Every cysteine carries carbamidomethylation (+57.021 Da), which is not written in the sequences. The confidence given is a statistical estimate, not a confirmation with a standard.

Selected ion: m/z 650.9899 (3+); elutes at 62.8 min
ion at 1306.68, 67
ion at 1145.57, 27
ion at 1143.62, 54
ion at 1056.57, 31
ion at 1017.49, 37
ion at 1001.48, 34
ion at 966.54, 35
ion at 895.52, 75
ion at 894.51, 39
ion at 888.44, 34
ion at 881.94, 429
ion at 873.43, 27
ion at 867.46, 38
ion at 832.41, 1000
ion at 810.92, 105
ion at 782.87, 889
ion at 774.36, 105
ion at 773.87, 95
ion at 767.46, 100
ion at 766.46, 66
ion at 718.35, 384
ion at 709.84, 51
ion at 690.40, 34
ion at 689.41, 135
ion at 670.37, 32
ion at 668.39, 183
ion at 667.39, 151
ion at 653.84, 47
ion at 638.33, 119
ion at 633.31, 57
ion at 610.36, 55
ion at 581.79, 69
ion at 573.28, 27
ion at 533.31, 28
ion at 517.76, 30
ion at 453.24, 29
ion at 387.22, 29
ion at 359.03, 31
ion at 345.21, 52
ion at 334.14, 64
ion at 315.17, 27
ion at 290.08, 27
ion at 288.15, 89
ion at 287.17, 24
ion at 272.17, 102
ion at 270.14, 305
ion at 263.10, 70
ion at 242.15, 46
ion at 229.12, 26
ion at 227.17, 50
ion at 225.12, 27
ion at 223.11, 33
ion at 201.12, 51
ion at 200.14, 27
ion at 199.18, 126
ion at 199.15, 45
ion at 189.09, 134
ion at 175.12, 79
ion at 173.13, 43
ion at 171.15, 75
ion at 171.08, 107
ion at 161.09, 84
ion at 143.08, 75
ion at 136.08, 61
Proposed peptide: STVVECLQETDASLSRR (secure, 99%)
Calculated monoisotopic mass: 1949.9477 Da
Precursor error: +0.1 ppm
Share of listed intensity explained: 70%
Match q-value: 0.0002
From protein: AP-1 complex subunit gamma-like 2 (Ap1g2, O88512)
Residues: 349-365
Protein's organism: Mus musculus
Peak labels:
m/z 175.12: y1
m/z 689.41: y6
m/z 345.21: y6²⁺
m/z 453.24: y8²⁺
m/z 517.76: y9²⁺
m/z 581.79: y10²⁺
m/z 638.33: y11²⁺
m/z 718.35: y12²⁺
m/z 782.87: y13²⁺
m/z 832.41: y14²⁺
m/z 881.94: y15²⁺
m/z 189.09: b2
m/z 288.15: b3
m/z 387.22: b4
m/z 1017.49: y9-NH3
m/z 573.28: y10-NH3²⁺
m/z 709.84: y12-NH3²⁺
m/z 773.87: y13-H2O²⁺
m/z 774.36: y13-NH3²⁺
m/z 873.43: y15-NH3²⁺
m/z 171.08: b2-H2O
m/z 270.14: b3-H2O
m/z 161.09: a2
m/z 171.15: internal VV-CO
m/z 173.13: internal TV-CO
m/z 199.15: internal VV
m/z 201.12: internal TV
m/z 229.12: internal VE
m/z 242.15: internal LQ
m/z 290.08: internal EC
Apparently also in the isolation window: FDAAQVGPQIPR, charge 2, m/z 649.85; its peaks: b2 263.10, y2 272.17, b3 334.14, y5 610.36, y6 667.39, y7 766.46

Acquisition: Sample species: Mus musculus. The sample: strain: C57BL/6; material: jejunum enterocytes. Peptides were produced with trypsin as the protease. Precursor fragmentation: HCD.